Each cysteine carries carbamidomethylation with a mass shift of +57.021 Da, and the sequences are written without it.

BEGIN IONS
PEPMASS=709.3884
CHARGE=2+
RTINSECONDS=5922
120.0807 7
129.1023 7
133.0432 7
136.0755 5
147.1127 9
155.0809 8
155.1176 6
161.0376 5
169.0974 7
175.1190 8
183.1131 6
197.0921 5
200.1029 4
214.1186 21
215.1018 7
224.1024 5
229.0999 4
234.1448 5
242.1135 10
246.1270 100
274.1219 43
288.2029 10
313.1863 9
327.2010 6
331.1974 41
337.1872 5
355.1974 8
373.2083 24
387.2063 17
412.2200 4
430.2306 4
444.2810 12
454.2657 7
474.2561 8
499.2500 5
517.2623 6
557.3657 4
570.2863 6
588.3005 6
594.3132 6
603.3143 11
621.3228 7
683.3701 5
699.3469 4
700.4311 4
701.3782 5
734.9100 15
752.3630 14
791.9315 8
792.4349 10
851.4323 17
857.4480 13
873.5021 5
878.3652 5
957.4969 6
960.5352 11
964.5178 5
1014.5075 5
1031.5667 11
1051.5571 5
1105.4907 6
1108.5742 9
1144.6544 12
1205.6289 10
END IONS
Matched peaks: y1 at 147.1127 | y2 at 234.1448 | y3 at 331.1974 | y4 at 444.2810 | y5 at 557.3657 | y9 at 873.5021 | y10 at 960.5352 | y11 at 1031.5667 | y12 at 1144.6544 | b2 at 274.1219 | b3 at 387.2063 | y1-H2O at 129.1023 | y3-H2O at 313.1863 | a1 at 133.0432 | a2 at 246.1270
Possible identities:
- CILASSASALLPSK, very high
PTMs: only the fixed ones
Elemental formula: C61H108N16O20S
Theoretical neutral mass: 1416.7647 Da
Explained intensity: 44%
Measured neutral mass: 1416.762 Da

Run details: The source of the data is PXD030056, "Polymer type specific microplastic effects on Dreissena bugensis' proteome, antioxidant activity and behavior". Source species: Dreissena rostriformis bugensis. Experimental condition: material: digestive gland. The proteins were cleaved with trypsin. MS/MS acquired on Q Exactive HF-X.